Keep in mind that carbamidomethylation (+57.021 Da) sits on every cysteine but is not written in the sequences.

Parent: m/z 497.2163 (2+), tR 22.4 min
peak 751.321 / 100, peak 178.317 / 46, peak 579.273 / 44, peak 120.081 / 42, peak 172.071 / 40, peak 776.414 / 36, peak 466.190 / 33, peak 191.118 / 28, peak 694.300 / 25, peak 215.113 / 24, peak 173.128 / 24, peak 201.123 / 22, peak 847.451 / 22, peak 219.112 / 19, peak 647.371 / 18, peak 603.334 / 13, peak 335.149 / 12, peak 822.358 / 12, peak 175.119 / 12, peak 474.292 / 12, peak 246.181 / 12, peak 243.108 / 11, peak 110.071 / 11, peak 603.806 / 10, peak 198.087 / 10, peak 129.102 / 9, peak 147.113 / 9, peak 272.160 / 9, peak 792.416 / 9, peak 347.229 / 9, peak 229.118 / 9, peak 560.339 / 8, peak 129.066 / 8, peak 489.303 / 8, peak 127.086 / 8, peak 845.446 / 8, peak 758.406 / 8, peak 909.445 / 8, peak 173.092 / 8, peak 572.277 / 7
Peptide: GGGAGDLMCR
P(correct): 0.99
Matched intensity: 41%
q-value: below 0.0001
Stretches of unproven order: none
Labelled peaks: [(172.071, "b3"), (175.119, "y1"), (215.113, "a4"), (243.108, "b4"), (335.149, "y2"), (466.190, "y3"), (579.273, "y4"), (694.300, "y5"), (751.321, "y6"), (822.358, "y7")]

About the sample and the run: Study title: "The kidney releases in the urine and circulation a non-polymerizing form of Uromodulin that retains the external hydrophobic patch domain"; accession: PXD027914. Conditions of this sample: organism: Homo sapiens; method: Orbitrap Fusion Lumos, trypsin digest, EThcD. Peptides were produced with trypsin as the protease. Fragmentation = HCD.